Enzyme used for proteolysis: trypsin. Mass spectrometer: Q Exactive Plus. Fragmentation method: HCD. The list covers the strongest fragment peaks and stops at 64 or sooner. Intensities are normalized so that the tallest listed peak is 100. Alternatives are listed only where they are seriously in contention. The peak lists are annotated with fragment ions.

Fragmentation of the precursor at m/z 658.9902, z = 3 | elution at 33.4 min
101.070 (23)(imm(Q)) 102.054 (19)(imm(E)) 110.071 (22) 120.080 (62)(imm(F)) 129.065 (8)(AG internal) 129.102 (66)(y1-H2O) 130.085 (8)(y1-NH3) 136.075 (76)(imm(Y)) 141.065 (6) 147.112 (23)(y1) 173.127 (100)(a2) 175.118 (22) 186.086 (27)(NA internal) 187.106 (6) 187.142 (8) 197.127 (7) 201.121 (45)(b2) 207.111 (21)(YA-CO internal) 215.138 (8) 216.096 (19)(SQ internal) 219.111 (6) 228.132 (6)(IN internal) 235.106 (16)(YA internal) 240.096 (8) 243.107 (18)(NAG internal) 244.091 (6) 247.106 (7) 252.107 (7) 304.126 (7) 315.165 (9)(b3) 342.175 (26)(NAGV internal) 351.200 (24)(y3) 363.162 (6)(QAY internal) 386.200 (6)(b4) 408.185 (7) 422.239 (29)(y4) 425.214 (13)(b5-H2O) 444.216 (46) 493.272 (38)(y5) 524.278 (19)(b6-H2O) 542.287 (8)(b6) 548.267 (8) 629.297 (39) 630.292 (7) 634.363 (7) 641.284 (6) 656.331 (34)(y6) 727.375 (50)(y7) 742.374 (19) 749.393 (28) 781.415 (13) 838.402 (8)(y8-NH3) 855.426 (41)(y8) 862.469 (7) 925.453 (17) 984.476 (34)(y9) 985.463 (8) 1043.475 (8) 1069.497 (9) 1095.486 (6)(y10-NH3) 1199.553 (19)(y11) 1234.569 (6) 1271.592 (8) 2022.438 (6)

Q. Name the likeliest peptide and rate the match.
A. SINAGVYASQEQAYAAGFK
Confidence: high, 99%

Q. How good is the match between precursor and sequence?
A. The error is +0.2 ppm, given a calculated m/z of 658.9900.

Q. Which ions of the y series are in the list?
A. y1, y3, y4, y5, y6, y7, y8, y9 and y11.